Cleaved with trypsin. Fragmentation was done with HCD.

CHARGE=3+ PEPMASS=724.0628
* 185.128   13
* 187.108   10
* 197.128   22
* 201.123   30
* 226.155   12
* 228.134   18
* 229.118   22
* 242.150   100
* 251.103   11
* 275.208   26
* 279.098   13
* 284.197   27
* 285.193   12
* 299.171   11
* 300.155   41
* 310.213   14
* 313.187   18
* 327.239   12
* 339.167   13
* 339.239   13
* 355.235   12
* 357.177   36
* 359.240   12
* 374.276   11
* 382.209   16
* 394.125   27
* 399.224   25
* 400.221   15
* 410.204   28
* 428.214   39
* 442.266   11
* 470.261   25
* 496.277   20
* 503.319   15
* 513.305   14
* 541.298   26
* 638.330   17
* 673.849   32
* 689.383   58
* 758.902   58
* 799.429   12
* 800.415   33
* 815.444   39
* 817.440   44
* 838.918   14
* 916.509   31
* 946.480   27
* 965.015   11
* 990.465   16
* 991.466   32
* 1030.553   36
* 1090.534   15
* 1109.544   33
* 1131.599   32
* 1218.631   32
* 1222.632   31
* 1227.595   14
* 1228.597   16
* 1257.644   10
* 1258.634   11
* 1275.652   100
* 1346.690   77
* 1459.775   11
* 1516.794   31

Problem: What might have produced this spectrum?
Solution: AGLADILGLAGSTNVQGEEVKK
P(correct): 0.99
Also possible: none

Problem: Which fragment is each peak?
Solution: internal-LA = 185.128 | internal-DI-CO = 201.123 | internal-VQ = 228.134 | internal-DI = 229.118 | b(3) = 242.150 | y(2) = 275.208 | internal-ILG = 284.197 | a(4) = 285.193 | internal-GLAG = 299.171 | internal-LAD = 300.155 | b(4) = 313.187 | internal-LGLA = 355.235 | internal-GLAD = 357.177 | y(3) = 374.276 | internal-DILG = 399.224 | y(7)-H2O++ = 400.221 | b(5)-H2O = 410.204 | b(5) = 428.214 | y(4) = 503.319 | a(6) = 513.305 | b(6) = 541.298 | y(12)++ = 638.330 | y(13)++ = 673.849 | y(6) = 689.383 | y(15)++ = 758.902 | y(7)-H2O = 799.429 | y(7)-NH3 = 800.415 | y(16)++ = 815.444 | y(7) = 817.440 | y(8) = 916.509 | y(19)++ = 965.015 | y(9) = 1030.553 | y(10) = 1131.599 | y(11) = 1218.631 | y(12)-H2O = 1257.644 | y(12)-NH3 = 1258.634 | y(12) = 1275.652 | y(13) = 1346.690 | y(14) = 1459.775 | y(15) = 1516.794

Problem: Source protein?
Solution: Fructose-1,6-bisphosphatase class 1 (fbp, Q8KFG8), residues 46 to 67.